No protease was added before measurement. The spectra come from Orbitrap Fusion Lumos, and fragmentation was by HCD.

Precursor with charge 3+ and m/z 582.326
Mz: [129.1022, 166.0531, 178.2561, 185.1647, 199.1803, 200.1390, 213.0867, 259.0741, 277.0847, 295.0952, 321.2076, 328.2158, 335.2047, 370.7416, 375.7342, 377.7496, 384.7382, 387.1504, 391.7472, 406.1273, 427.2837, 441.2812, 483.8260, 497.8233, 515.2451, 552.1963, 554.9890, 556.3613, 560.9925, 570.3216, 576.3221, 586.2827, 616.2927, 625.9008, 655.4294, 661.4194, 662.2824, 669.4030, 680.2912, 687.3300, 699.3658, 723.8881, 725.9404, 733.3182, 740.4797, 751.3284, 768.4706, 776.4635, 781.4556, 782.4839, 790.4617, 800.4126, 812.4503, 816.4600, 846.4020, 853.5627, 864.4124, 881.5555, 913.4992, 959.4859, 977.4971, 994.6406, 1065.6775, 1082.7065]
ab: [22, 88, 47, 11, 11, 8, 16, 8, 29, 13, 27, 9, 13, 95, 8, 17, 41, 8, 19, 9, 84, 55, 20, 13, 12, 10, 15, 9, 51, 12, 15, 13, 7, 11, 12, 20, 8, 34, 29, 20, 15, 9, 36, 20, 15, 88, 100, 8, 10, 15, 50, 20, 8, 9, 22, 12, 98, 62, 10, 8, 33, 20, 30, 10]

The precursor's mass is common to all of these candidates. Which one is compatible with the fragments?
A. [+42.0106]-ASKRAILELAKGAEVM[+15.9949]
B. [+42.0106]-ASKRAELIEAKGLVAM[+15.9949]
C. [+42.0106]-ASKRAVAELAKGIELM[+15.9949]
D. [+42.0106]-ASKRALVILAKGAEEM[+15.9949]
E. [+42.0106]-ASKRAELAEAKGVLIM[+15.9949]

D
Number of matched b and y ions: 7 for A, 3 for B, 4 for C, 21 for D and 3 for E.

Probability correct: 0.99
Annotation:
- 166.05: y1
- 295.10: y2
- 552.20: y5
- 680.29: y6
- 751.33: y7
- 864.41: y8
- 977.50: y9
- 816.46: y15 2+
- 669.40: b6
- 335.20: b6 2+
- 768.47: b7
- 384.74: b7 2+
- 881.56: b8
- 441.28: b8 2+
- 994.64: b9
- 497.82: b9 2+
- 1065.68: b10
- 625.90: b12 2+
- 661.42: b13 2+
- 725.94: b14 2+
- 790.46: b15 2+
- 277.08: y2-H2O
- 406.13: y3-H2O
- 616.29: y6-CH4SO
- 662.28: y6-H2O
- 687.33: y7-CH4SO
- 733.32: y7-H2O
- 800.41: y8-CH4SO
- 846.40: y8-H2O
- 913.50: y9-CH4SO
- 959.49: y9-H2O
- 375.73: b7-H2O 2+
- 781.46: b15-H2O 2+
- 740.48: a7
- 853.56: a8
- 560.99: parent-CH4SO 3+
- 576.32: parent-H2O 3+
- 200.14: internal-AK
- 387.15: internal-GAEE